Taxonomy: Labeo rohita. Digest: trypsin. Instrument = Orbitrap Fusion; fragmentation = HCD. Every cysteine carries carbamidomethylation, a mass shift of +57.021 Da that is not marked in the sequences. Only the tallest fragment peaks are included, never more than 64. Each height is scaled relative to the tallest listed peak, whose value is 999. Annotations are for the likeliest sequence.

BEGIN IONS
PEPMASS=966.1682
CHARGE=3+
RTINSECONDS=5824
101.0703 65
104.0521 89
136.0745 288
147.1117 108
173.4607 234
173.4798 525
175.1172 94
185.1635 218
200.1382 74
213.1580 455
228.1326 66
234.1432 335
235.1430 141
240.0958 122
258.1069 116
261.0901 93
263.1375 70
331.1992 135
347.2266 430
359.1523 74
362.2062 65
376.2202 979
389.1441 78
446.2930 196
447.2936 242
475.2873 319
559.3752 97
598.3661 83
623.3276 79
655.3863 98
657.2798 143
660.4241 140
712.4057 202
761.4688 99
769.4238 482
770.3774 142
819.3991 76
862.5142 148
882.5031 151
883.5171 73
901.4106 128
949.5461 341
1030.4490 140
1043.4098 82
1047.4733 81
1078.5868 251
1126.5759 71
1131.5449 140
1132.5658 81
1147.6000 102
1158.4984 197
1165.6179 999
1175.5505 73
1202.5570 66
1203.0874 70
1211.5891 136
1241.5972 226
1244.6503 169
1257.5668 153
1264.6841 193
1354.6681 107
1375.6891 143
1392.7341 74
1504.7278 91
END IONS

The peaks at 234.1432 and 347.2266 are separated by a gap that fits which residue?
The interval measures 113.0834 and matches leucine or isoleucine (L/I), residue mass 113.0841.

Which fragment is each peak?
147.11,y1
234.14,y2
347.23,y3
446.29,y4
559.38,y5
660.42,y6
761.47,y7
862.51,y8
949.55,y9
1078.59,y10
1165.62,y11
1264.68,y12
1392.73,y13
1211.59,y23 2+
213.16,b2
376.22,b3
475.29,b4
1131.54,b11
1244.65,b12
1375.69,b13
1504.73,b14
1147.60,y11-H2O
1203.09,y23-NH3 2+
769.42,b7-H2O
185.16,a2
447.29,a4
200.14,int. QV-CO
228.13,int. QV
235.14,int. YV-CO
240.10,int. EQ-H2O
258.11,int. EQ
261.09,int. ME
263.14,int. YV
389.14,int. MEQ
101.07,Imm-Q
104.05,Imm-M
136.07,Imm-Y

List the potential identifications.
1) VLYVPTNGGTELMEQVSESTTTLVLSK: near certain
Probably co-isolated: DSSQDEIGASAILGAQLDDELGGGPVQVR/3 at m/z 966.48, with y1 175.12, y6 655.39, y7 712.41, y9 882.50, y11 1126.58, y12 1241.60